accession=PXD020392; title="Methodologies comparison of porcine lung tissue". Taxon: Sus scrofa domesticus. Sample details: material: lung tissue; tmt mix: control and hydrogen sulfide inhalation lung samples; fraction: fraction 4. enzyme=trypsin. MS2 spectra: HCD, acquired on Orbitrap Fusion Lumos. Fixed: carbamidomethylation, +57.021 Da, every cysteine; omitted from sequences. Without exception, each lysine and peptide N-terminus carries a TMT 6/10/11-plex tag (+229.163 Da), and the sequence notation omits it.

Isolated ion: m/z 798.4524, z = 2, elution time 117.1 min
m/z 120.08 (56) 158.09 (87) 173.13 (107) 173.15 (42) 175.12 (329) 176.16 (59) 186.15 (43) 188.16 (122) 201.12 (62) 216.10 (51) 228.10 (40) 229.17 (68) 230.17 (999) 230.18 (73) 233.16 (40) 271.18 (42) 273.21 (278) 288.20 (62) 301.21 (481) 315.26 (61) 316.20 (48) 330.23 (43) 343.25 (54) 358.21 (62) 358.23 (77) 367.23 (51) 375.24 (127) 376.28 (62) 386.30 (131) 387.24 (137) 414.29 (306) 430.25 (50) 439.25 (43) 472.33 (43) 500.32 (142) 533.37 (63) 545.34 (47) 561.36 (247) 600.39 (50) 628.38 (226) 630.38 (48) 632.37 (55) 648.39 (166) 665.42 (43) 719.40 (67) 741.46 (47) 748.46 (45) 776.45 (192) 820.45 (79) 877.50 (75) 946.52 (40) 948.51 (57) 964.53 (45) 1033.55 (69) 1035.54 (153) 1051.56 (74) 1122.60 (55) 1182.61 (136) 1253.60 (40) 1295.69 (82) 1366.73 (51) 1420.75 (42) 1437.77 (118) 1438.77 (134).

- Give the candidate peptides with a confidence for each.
  ALFSQTSSAVSLR, 99%

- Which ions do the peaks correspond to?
  120.08 (imm F), 158.09 (y1-NH3), 173.13 (internal SL-CO), 175.12 (y1), 201.12 (internal SL), 216.10 (internal SQ), 230.17 (cleaved tag), 271.18 (y2-NH3), 273.21 (a1), 288.20 (y2), 301.21 (b1), 358.21 (y3-NH3), 375.24 (y3), 386.30 (a2), 414.29 (b2), 533.37 (a3), 545.34 (y5), 561.36 (b3), 630.38 (b4-H2O), 632.37 (y6), 648.39 (b4), 719.40 (y7), 748.46 (a5), 776.45 (b5), 820.45 (y8), 877.50 (b6), 946.52 (b7-H2O), 948.51 (y9), 964.53 (b7), 1033.55 (b8-H2O), 1035.54 (y10), 1051.56 (b8), 1122.60 (b9), 1182.61 (y11), 1295.69 (y12)

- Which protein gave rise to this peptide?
  Laminin subunit alpha-5 (A0A480YRQ6), residues 1802 to 1814 (other genes whose proteins hold it: 17).